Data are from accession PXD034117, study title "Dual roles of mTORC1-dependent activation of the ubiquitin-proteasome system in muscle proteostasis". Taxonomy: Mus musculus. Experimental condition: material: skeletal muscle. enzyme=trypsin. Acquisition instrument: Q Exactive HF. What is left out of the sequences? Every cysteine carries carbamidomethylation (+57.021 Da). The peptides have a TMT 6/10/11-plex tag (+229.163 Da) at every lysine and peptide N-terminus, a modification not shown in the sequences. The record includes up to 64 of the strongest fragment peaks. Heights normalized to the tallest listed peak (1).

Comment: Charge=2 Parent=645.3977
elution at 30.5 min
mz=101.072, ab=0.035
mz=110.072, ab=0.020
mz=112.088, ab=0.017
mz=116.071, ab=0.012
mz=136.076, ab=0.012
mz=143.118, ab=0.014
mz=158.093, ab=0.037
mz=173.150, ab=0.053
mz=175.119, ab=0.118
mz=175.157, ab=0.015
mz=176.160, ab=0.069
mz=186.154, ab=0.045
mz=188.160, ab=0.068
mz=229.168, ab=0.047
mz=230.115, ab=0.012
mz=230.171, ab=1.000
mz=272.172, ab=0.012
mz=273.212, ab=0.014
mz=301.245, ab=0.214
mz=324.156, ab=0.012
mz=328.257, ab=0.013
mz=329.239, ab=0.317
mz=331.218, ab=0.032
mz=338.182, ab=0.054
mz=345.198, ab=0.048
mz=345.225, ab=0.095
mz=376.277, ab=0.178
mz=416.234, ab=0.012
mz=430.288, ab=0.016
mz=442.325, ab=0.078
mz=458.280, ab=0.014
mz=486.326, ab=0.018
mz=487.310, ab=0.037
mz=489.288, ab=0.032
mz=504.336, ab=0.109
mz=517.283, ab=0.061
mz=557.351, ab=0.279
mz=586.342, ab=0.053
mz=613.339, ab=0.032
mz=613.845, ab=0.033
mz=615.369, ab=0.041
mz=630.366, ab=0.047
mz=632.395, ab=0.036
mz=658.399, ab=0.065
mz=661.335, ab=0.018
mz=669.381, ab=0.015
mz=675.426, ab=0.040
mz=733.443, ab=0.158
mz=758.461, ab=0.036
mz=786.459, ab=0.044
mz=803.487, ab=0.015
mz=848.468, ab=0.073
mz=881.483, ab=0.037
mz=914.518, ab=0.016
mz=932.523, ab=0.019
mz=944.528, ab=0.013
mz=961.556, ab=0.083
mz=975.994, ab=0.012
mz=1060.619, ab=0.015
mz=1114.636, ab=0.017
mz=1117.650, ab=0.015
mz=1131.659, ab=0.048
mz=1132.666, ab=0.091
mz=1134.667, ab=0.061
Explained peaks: 230.171 (tag ion), 329.239 (b1), 557.351 (b3), 301.245 (a1), 376.277 (y1), 733.443 (y4), 504.336 (y2), 961.556 (y6), 442.325 (b2), 848.468 (y5), 658.399 (b4), 786.459 (b5), 615.369 (y3-17), 487.310 (y2-17), 632.395 (y3), 758.461 (a5), 101.072 (imm(Q)), 486.326 (y2-18), 914.518 (b6), 944.528 (y6-17), 230.115 (internal TQ)
ID: VIDTQQK (confidence 0.99)
Mods: only the fixed ones | Elemental formula: C51[13C]8H102N12[15N]2O17 | Calculated monoisotopic mass: 1288.7756 Da | Error: +4.0 ppm | Cleavages seen: 6 of 6 | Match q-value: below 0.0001 | From protein: Prefoldin subunit 1 (Pfdn1, Q9CWM4) | Protein positions: 20-26 | Species: Mus musculus | Observed mass: 1288.781 Da | Order not fixed by the main ion series: none